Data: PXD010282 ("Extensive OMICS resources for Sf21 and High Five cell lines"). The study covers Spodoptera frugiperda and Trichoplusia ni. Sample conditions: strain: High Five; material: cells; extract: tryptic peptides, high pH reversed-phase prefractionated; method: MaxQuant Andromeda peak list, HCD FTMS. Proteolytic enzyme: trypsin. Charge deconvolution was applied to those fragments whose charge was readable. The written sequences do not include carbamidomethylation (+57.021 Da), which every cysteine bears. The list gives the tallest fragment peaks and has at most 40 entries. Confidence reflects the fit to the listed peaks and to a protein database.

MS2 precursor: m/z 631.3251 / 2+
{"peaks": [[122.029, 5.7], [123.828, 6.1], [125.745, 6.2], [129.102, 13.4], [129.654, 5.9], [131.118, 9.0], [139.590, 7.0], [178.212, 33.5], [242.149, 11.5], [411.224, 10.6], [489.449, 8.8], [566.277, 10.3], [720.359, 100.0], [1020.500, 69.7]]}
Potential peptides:
* IQDGKPPDYTK	0.90
Modified residues: none; Molecular formula: C56H88N14O19; Theoretical neutral mass: 1260.6350 Da; Bond coverage: 3 of 10; Source protein: tRNA dimethylallyltransferase (LOC113497756, A0A7E5VY96); Species: Trichoplusia ni; Observed mass: 1260.636 Da; Stretches of unproven order: I1-Q2, D3-K5, P6-D8, Y9-K11
Assignments:
129.102  y1-H2O
242.149  b2
411.224  y3
566.277  y10-NH3(2+)
720.359  y6
1020.500  y9